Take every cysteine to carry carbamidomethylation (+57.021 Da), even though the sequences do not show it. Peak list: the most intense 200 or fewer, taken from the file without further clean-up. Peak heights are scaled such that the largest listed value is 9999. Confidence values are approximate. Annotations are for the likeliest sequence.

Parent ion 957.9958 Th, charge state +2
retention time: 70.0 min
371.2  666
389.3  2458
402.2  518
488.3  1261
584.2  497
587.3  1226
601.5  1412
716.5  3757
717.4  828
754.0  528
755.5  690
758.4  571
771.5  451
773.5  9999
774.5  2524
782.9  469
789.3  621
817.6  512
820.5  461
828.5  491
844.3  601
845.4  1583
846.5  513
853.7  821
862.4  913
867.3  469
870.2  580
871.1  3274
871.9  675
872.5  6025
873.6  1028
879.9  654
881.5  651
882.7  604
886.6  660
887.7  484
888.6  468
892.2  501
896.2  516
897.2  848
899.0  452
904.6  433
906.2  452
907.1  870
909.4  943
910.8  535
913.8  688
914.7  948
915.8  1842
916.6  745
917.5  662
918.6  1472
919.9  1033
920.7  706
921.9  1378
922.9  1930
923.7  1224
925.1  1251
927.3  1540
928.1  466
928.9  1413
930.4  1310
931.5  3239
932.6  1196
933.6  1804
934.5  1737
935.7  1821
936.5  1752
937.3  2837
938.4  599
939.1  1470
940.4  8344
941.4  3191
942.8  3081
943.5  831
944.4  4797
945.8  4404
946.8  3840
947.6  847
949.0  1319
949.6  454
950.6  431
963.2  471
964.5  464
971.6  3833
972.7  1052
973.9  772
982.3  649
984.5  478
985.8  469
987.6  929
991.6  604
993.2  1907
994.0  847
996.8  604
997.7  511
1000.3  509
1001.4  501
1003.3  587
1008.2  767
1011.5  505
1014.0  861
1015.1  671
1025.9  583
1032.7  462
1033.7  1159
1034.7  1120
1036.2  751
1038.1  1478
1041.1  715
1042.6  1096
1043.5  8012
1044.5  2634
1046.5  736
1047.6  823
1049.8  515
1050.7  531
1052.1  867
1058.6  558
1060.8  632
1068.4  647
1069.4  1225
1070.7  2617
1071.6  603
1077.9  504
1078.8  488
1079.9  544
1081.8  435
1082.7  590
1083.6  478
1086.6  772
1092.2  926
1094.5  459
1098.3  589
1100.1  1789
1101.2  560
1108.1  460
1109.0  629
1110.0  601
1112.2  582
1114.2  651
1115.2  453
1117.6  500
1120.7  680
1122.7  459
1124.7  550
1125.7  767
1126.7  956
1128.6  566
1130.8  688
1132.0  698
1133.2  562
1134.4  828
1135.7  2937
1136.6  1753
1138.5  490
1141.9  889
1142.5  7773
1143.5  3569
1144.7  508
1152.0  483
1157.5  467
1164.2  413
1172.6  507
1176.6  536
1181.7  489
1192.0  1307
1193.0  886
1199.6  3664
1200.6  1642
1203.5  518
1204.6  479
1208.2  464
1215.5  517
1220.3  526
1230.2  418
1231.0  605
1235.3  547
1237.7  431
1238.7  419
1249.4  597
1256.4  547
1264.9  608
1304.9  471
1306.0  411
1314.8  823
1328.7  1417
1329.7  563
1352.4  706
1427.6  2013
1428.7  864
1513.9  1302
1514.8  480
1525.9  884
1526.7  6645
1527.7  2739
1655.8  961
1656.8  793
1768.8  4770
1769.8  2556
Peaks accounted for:
389.3 y3
488.3 y4
601.5 y5
716.5 y6
773.5 y7
872.5 y8
971.6 y9
1070.7 y10
1328.7 y12
1513.9 y14
871.1 y16++
402.2 b3
587.3 b5
845.4 b7
944.4 b8
1043.5 b9
1142.5 b10
1427.6 b13
1526.7 b14
1655.8 b15
371.2 y3-H2O
755.5 y7-H2O
1124.7 b10-H2O
1199.6 y11 or b11
949.0 precursor-H2O++
717.4 y6 M+1
774.5 y7 M+1
846.5 b7 M+1
873.6 y8 M+1
972.7 y9 M+1
1044.5 b9 M+1
1071.6 y10 M+1
1143.5 b10 M+1
1329.7 y12 M+1
1428.7 b13 M+1
1514.8 y14 M+1
1527.7 b14 M+1
1656.8 b15 M+1
Interpretation: [Carbamyl]-MQVNAEEVVVGDLVEIK (prob. 90%)
Calculated monoisotopic mass: 1913.9768 Da; Mass error: +0.1 ppm; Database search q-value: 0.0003; Protein match: Sodium/potassium-transporting ATPase subunit alpha-3 (Atp1a3, Q6PIC6); Location: 168-184; Taxon: Mus musculus; Neutral mass: 1913.977 Da

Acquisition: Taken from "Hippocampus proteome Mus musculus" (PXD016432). The specimen is from Mus musculus. The enzyme used for digestion was trypsin. MS instrument: Orbitrap Fusion ETD | fragmentation: CID. Expect fragment mass errors of up to 0.5 m/z.